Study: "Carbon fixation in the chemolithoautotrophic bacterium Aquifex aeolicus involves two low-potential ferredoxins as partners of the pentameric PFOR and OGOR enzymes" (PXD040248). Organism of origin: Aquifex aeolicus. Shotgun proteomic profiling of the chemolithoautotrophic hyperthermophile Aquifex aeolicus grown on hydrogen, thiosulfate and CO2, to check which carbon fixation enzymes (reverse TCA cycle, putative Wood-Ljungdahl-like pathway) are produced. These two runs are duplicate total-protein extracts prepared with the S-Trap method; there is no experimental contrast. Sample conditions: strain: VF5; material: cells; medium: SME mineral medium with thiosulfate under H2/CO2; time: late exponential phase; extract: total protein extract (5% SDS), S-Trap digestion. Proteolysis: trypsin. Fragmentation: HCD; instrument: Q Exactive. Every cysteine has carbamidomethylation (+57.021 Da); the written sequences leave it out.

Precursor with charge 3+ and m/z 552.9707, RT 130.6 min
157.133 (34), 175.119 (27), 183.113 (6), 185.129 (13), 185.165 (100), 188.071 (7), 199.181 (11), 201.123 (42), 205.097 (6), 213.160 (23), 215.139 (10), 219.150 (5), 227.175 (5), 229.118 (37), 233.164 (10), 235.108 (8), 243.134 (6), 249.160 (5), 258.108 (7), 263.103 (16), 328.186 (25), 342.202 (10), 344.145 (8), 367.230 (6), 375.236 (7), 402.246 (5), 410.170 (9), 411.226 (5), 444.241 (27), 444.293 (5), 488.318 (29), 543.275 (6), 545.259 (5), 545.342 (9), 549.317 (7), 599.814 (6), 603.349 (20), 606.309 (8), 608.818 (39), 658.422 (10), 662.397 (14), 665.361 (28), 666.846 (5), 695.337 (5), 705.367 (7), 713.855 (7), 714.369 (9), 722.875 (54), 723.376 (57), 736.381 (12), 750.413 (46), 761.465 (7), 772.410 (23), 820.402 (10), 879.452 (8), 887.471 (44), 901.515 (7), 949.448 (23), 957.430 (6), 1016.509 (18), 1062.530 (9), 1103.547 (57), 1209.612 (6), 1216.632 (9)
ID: IVDLLSEHFDITVR [very high, 99%]
Modified residues: none; Calculated monoisotopic mass: 1655.8883 Da; Intensity explained: 73%; Backbone bonds with an ion: 12 of 13; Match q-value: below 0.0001; Protein's organism: Aquifex aeolicus; Neutral mass: 1655.890 Da; Order not fixed by the main ion series: T12-V13
Peak annotations:
157.133 34 n/a
175.119 27 y1
183.113 6 internal LS-H2O
185.129 13 n/a
185.165 100 a2
188.071 7 n/a
199.181 11 internal LL-CO
201.123 42 internal LS
205.097 6 n/a
213.160 23 b2
215.139 10 internal IT
219.150 5 n/a
227.175 5 internal LL
229.118 37 internal DL
233.164 10 n/a
235.108 8 internal FD-CO
243.134 6 n/a
249.160 5 n/a
258.108 7 n/a
263.103 16 internal FD
328.186 25 b3
342.202 10 internal DLL
344.145 8 n/a
367.230 6 n/a
375.236 7 y3
402.246 5 n/a
410.170 9 n/a
411.226 5 n/a
444.241 27 y7++
444.293 5 n/a
488.318 29 y4
543.275 6 y9-H2O++
545.259 5 n/a
545.342 9 n/a
549.317 7 n/a
599.814 6 y10-H2O++
603.349 20 y5
606.309 8 n/a
608.818 39 y10++
658.422 10 n/a
662.397 14 n/a
665.361 28 y11++
666.846 5 n/a
695.337 5 n/a
705.367 7 n/a
713.855 7 n/a
714.369 9 y12-NH3++
722.875 54 y12++
723.376 57 y12++ 13C
736.381 12 n/a
750.413 46 y6
761.465 7 n/a
772.410 23 y13++
820.402 10 n/a
879.452 8 n/a
887.471 44 y7
901.515 7 n/a
949.448 23 n/a
957.430 6 n/a
1016.509 18 y8
1062.530 9 n/a
1103.547 57 y9
1209.612 6 n/a
1216.632 9 y10